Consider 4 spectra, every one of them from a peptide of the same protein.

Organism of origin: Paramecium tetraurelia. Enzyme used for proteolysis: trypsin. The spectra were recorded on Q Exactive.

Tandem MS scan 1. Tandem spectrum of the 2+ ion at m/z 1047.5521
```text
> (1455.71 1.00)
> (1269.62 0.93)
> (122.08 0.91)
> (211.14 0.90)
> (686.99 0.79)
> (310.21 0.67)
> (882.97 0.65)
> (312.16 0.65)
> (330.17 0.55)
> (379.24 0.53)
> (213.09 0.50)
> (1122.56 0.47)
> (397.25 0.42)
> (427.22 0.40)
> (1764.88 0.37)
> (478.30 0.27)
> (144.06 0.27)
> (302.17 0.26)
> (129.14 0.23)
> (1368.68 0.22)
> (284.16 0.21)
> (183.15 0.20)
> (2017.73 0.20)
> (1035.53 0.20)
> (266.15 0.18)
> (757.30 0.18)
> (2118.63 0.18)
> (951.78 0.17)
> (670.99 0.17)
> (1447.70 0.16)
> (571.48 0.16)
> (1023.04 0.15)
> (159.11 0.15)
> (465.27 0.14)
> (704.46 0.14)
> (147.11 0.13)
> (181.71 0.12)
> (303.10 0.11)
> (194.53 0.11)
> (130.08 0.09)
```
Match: [Acetyl]-TSVPLVSVFSADDSTKVTAK [99%]
Fragment matches:
144.06 b1
147.11 y1
183.15 int(PL-CO)
211.14 int(PL)
213.09 b2-H2O
266.15 int(SVP-H2O)
284.16 int(SVP)
302.17 a3
310.21 int(VPL)
312.16 b3-H2O
330.17 b3
397.25 int(SVPL)
427.22 b4
882.97 y17++
1035.53 y10
1122.56 y11
1269.62 y12
1368.68 y13
1447.70 b14
1455.71 y14

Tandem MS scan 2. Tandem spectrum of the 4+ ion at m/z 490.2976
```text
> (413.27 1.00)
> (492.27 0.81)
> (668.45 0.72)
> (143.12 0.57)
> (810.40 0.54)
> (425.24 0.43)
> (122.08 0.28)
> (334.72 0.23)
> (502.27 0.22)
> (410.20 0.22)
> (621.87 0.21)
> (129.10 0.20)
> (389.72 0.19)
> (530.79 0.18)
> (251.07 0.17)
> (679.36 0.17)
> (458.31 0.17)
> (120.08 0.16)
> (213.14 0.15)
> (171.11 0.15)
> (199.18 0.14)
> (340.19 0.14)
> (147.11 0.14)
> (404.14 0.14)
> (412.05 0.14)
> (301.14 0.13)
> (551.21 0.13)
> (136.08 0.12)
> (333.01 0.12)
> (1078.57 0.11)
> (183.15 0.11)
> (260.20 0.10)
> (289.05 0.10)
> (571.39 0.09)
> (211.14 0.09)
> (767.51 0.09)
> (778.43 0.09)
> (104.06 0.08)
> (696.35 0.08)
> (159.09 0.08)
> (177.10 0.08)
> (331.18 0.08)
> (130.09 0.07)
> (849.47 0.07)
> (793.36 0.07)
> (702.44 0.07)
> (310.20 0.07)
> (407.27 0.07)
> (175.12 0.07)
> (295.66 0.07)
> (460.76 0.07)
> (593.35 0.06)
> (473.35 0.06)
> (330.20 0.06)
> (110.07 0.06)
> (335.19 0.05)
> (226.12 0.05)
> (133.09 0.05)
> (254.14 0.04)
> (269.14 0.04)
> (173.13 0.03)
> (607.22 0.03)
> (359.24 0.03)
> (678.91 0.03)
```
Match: RHAAATAVAATGIVPLVLAR [99%]
Fragment matches:
110.07 Imm-H
175.12 y1
254.14 b5++
295.66 b6-H2O++
331.18 b7-H2O++
334.72 y6++
340.19 b7++
359.24 y3
389.72 b8++
425.24 b9++
458.31 y4
460.76 b10++
502.27 b11-H2O++
530.79 b12-H2O++
571.39 y5
668.45 y6
679.36 b7
767.51 y7
778.43 b8
849.47 b9
1078.57 b12
Further peaks fit a co-eluting peptide: AVNCWFIK (2+, m/z 490.75): y1 147.11, b2 171.11, y2 260.20, y3 407.27, y4 593.35, y5 696.35, y6 810.40

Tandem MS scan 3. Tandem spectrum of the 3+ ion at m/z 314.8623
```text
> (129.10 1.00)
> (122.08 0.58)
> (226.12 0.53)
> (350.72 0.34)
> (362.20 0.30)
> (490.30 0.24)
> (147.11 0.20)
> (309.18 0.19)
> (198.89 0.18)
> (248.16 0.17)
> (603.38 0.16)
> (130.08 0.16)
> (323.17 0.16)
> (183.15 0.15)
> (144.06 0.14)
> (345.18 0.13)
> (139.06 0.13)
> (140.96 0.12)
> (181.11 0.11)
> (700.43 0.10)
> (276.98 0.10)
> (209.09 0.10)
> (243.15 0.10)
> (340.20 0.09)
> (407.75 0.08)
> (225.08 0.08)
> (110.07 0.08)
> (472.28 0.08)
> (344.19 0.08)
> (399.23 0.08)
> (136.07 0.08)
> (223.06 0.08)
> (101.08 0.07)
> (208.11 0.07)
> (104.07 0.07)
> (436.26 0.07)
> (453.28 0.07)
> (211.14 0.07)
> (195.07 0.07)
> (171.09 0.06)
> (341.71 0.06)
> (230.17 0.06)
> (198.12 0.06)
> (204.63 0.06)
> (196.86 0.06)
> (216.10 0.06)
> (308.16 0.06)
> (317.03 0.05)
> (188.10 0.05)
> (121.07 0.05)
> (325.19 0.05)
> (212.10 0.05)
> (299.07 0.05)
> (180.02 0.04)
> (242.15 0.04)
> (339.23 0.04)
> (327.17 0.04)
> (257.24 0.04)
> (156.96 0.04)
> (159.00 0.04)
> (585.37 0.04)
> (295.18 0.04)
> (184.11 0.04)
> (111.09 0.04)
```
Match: KNPLKNTK [99%]
Fragment matches:
129.10 y1-H2O
147.11 y1
184.11 int(NP-CO)
212.10 int(NP)
226.12 b2-NH3
243.15 b2
248.16 y2
309.18 precursor-NH3+++
323.17 b3-NH3
325.19 int(NPL)
340.20 b3
341.71 y6-H2O++
344.19 y3-H2O
345.18 y3-NH3
350.72 y6++
362.20 y3
399.23 y7-NH3++
407.75 y7++
436.26 b4-NH3
453.28 b4
472.28 y4-H2O
490.30 y4
585.37 y5-H2O
603.38 y5
700.43 y6

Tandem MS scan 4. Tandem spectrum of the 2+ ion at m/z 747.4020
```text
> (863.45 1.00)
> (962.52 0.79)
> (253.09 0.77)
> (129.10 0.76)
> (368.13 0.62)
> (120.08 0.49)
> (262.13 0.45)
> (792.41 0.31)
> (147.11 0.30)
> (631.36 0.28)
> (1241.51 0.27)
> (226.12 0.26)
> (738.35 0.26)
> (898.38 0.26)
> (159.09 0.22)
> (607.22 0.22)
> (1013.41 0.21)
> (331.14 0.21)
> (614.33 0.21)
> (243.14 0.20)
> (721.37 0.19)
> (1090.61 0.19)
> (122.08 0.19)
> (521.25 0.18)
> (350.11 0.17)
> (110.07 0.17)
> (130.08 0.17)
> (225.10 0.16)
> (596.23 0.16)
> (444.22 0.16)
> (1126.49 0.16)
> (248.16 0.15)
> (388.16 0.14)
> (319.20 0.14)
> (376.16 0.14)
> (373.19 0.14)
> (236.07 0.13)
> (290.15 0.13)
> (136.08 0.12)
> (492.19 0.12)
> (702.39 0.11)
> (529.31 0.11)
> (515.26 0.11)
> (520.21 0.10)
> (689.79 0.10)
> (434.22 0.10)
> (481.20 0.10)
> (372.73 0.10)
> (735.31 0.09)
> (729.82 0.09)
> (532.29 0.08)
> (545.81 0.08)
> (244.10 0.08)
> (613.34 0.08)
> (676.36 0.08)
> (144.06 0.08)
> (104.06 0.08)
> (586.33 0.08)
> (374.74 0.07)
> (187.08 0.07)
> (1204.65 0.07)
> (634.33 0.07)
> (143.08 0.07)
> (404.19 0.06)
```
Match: AAFNKVAASLSDATK [99%]
Fragment matches:
120.08 Imm-F
129.10 y1-H2O
143.08 b2
147.11 y1
248.16 y2
290.15 b3
319.20 y3
404.19 b4
434.22 y4
515.26 b5-NH3
521.25 y5
532.29 b5
545.81 y11++
613.34 b6-H2O
614.33 b6-NH3
631.36 b6
634.33 y6
676.36 y13++
702.39 b7
721.37 y7
792.41 y8
863.45 y9
962.52 y10
1090.61 y11
1204.65 y12

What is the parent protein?
Large ribosomal subunit protein uL4 (GSPATT00023827001, Q3SEA6).

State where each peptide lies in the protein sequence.
TSVPLVSVFSADDSTKVTAK (2-21), RHAAATAVAATGIVPLVLAR (122-141), KNPLKNTK (319-326), AAFNKVAASLSDATK (368-382).

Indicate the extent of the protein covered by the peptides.
63 of 406 residues; coverage 16%.